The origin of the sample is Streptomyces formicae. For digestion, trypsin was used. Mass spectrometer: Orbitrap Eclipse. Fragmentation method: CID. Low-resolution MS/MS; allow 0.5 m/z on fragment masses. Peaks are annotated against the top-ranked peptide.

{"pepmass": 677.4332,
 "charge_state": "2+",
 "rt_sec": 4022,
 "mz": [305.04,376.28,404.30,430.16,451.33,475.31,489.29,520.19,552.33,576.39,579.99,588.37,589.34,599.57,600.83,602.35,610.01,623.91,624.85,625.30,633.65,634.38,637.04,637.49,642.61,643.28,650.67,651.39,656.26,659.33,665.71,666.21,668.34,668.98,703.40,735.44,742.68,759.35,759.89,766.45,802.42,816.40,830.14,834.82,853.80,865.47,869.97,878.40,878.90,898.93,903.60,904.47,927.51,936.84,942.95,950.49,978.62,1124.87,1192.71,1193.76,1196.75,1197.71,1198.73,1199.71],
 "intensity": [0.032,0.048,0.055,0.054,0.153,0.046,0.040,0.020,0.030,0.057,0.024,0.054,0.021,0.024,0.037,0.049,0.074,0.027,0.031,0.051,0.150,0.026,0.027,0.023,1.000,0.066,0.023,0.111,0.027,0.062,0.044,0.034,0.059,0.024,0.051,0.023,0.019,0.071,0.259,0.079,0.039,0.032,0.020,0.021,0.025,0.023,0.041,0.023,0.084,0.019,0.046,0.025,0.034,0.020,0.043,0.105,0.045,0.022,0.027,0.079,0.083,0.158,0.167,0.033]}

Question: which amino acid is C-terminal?
K, that is, lysine.

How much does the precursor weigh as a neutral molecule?
M = (m/z − 1.00728) × 2 = 1352.852 Da.

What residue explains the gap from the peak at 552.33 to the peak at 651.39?
The match is valine (V): gap 99.06, residue mass 99.07.

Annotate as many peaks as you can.
451.33 y1 +K(tmtpro), 552.33 y2 +T, 651.39 y3 +V, 766.45 y4 +D, 950.49 y6 +AL, 404.30 b1 +(tmtpro)-V, 475.31 b2 +A, 588.37 b3 +L, 703.40 b4 +D, 802.42 b5 +V, 903.60 b6 +T, 634.38 y3-NH3, 376.28 a1, 589.34 b3 13C, 904.47 b6 13C

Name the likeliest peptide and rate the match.
(tmtpro)-VALDVTK(tmtpro) - 99%

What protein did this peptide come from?
Zinc metalloproteinase / aureolysin (KY5_6977c, A0A291QKM1), residues 308 to 314.